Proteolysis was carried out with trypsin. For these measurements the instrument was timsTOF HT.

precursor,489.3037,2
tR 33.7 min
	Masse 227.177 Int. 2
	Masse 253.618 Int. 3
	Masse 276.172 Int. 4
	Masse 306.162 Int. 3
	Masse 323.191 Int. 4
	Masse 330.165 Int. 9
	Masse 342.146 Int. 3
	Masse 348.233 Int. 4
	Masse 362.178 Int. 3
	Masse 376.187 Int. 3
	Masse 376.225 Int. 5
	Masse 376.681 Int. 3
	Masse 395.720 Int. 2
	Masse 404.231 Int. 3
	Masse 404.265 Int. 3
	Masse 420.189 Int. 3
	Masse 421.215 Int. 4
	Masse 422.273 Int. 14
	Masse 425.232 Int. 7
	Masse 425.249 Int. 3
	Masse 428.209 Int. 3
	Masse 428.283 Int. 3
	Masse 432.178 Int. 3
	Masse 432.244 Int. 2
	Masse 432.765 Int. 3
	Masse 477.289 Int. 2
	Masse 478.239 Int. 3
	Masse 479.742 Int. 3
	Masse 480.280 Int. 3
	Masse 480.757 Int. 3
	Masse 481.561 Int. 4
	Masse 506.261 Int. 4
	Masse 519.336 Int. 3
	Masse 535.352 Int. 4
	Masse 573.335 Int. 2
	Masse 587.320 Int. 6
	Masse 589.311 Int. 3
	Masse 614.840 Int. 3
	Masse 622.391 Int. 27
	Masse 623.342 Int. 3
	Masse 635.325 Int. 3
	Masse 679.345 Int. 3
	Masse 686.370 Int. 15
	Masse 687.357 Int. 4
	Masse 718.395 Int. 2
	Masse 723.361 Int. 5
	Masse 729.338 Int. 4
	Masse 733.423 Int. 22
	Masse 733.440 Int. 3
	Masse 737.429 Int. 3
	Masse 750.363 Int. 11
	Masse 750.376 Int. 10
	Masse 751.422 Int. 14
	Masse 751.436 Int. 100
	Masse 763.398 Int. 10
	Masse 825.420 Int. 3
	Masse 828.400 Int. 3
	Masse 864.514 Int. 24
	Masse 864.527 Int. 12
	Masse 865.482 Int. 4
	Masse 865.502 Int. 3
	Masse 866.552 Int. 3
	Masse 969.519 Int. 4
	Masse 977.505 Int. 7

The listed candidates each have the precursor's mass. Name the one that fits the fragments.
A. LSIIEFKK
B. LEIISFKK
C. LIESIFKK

C, that is, LIESIFKK. Looking at matched b and y ions, we get 3 for A, 4 for B and 8 for C.

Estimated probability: 98%
Peak assignments: b2 227.177, int(FK) 276.172, int(IES) 330.165, y6^2 376.225, y3-H2O 404.265, y3 422.273, b4-H2O 425.232, y7^2 432.765, y4 535.352, y5 622.391, y6-H2O 733.423, y6 751.436, y7 864.514